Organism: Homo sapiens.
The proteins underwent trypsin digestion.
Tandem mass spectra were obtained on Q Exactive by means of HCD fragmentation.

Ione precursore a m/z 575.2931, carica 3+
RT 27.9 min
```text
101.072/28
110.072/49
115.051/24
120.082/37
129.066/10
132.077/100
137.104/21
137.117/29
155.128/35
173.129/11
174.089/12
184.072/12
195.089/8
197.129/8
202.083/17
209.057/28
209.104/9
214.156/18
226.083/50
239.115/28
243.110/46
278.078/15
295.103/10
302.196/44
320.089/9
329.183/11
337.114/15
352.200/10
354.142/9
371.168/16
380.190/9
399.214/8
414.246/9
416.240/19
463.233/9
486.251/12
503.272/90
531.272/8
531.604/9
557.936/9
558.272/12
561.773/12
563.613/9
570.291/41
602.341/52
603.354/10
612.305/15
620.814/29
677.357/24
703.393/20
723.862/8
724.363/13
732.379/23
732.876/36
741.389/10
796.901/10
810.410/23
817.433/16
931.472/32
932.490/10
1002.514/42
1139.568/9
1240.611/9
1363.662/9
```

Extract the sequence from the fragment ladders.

The precursor has m/z 575.2931 and charge 3+, which gives a neutral mass of 1722.857 Da.

Stepping through the y ions from the C-terminus, beginning from water plus a proton (19.018):
y1 155.128: +136.110 = K(+8.01)
y2 302.196: +147.068 = F
y3 416.240: +114.044 = N
y4 503.272: +87.032 = S
y5 602.341: +99.069 = V
y6 703.393: +101.052 = T
y7 817.433: +114.040 = N
y8 931.472: +114.039 = N
y9 1002.514: +71.042 = A
y10 1139.568: +137.054 = H
y11 1240.611: +101.043 = T
Subtract the last y ion from the whole peptide (MH+): 483.25 = an unassigned stretch

Start at 1.007 (a proton) and follow the b series from the N-terminus:
b2 243.110: +242.103 = possibly N + Q
b3 371.168: +128.058 = Q

Across the two ladders, b 371.168 to the complement of y 1240.611: 113.09 = L/I

Combined: [gap 242.103]QLTHANNTVSNFK[+8.0142]. These steps give only the mass of each gap. L = Leu or Ile.

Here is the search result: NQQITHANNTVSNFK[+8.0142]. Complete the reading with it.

NQ weighs 242.102, for the gap of 242.103.
Whole peptide: calculated 1722.853 Da, measured 1722.857.

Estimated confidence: very strong, 99%
Labelled peaks:
101.072  immonium Q
110.072  immonium H
120.082  immonium F
137.117  y1-H2O
155.128  y1
174.089  internal-SN-CO
184.072  internal-SN-H2O
202.083  internal-SN
209.104  internal-HA
226.083  b2-NH3
239.115  internal-TH
243.110  b2
302.196  y2
352.200  y6++
354.142  b3-NH3
371.168  b3
399.214  y3-NH3
416.240  y3
486.251  y4-NH3
503.272  y4
561.773  b10++
570.291  y10++
602.341  y5
612.305  y11-NH3++
620.814  y11++
677.357  y12++
703.393  y6
732.379  y13-H2O++
732.876  y13-NH3++
741.389  y13++
796.901  y14-NH3++
817.433  y7
931.472  y8
1002.514  y9
1139.568  y10
1240.611  y11